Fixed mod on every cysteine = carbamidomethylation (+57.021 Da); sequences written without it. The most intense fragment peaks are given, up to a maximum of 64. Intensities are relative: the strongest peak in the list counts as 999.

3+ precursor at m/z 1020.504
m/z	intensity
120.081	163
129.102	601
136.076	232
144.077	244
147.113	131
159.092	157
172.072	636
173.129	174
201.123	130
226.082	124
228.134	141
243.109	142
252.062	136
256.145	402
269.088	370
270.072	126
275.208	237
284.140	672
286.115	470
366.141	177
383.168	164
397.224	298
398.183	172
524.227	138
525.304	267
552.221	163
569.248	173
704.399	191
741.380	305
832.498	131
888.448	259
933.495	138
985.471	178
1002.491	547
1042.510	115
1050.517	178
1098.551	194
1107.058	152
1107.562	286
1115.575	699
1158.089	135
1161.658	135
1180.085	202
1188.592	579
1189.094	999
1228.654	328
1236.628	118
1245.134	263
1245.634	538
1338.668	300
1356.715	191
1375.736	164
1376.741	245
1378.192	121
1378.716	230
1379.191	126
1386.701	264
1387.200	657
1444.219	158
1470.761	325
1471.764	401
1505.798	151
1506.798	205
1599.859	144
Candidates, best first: unassigned
Measured neutral mass: 3058.490 Da

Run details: The analysed material came from Borreliella burgdorferi.